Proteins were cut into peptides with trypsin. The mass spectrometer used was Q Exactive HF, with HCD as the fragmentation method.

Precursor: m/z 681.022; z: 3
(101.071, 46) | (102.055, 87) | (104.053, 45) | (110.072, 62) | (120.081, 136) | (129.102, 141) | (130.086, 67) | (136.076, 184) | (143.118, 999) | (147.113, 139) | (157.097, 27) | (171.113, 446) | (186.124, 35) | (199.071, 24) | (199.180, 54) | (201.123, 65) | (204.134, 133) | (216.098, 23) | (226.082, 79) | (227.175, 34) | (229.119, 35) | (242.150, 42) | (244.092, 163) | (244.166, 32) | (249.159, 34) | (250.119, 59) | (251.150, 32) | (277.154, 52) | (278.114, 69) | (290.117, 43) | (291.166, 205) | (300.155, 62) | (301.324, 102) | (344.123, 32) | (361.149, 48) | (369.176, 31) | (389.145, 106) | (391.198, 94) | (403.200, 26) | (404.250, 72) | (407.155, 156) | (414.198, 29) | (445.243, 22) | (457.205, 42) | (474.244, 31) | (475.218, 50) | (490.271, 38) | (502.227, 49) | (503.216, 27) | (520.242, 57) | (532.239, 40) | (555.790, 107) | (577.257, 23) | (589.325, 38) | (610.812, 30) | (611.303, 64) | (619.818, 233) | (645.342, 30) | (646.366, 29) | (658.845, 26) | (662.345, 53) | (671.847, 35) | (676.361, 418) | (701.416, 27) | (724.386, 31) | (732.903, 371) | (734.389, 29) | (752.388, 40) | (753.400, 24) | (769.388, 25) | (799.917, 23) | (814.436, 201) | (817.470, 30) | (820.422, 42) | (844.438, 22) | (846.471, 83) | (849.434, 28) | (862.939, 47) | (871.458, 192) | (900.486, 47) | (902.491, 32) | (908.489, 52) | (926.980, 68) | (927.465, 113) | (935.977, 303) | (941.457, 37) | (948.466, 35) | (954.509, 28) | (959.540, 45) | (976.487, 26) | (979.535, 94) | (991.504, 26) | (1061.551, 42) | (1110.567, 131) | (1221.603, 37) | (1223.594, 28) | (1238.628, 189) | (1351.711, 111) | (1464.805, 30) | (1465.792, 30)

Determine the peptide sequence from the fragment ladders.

The uncharged mass of the precursor at m/z 681.022 (3+) is 2040.044 Da.

Stepping through the y ions from the C-terminus, beginning from water plus a proton (19.018):
y1 147.113: +128.095 = K
y2 204.134: +57.021 = G
y3 291.166: +87.032 = S
y4 404.250: +113.084 = L/I
y6 589.325: +185.075 = possibly A + N, or G + Q
y7 752.388: +163.063 = Y
y8 908.489: +156.101 = R
y9 979.535: +71.046 = A
y10 1110.567: +131.032 = M
y11 1238.628: +128.061 = Q
y12 1351.711: +113.083 = L/I
y13 1464.805: +113.094 = L/I
From the end of the y ladder to the whole peptide (MH+): 576.25 = a gap, left open

b ions, from the N-terminus, starting at a proton (1.007):
b2 171.113: +170.106 = possibly A + V, or G + L/I
b3 300.155: +129.042 = E
b4 414.198: +114.043 = N
b5 577.257: +163.059 = Y

Combined: [170.106]ENYLLQMARY[185.075]LSGK. These steps give only the mass of each gap. I and L are not distinguished.

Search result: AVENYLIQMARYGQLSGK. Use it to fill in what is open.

170.106: AV, 170.106 by calculation
185.075: GQ, 185.080 by calculation
Calculated mass 2040.046 Da; observed 2040.044 Da.

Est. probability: 99%
Peak identities:
- 101.071: imm Q
- 102.055: imm E
- 104.053: imm M
- 129.102: y1-H2O
- 130.086: y1-NH3
- 136.076: imm Y
- 143.118: a2
- 147.113: y1
- 171.113: b2
- 186.124: y2-H2O
- 199.180: int(LI-CO)
- 201.123: int(LS)
- 204.134: y2
- 216.098: int(EN-CO)
- 226.082: int(EN-H2O)
- 227.175: int(LI)
- 229.119: int(VE)
- 242.150: int(IQ)
- 244.092: int(EN)
- 249.159: int(YL-CO)
- 250.119: int(NY-CO)
- 277.154: int(YL)
- 278.114: int(NY)
- 291.166: y3
- 300.155: b3
- 389.145: int(ENY-H2O)
- 391.198: int(NYL)
- 404.250: y4
- 407.155: int(ENY)
- 414.198: b4
- 490.271: y9²⁺
- 520.242: int(ENYL)
- 555.790: y10²⁺
- 577.257: b5
- 589.325: y6
- 610.812: y11-H2O²⁺
- 611.303: y11-NH3²⁺
- 619.818: y11²⁺
- 645.342: b11²⁺
- 676.361: y12²⁺
- 724.386: y13-NH3²⁺
- 732.903: y13²⁺
- 734.389: y7-H2O
- 752.388: y7
- 814.436: y14²⁺
- 862.939: y15-NH3²⁺
- 871.458: y15²⁺
- 908.489: y8
- 926.980: y16-H2O²⁺
- 927.465: y16-NH3²⁺
- 935.977: y16²⁺
- 979.535: y9
- 1110.567: y10
- 1221.603: y11-NH3
- 1238.628: y11
- 1351.711: y12
- 1464.805: y13
Probable second peptide in the scan: TGMILLAGEITSR (2+, m/z 681.38): b3 290.117, b4 403.200, y6 662.345, y8 846.471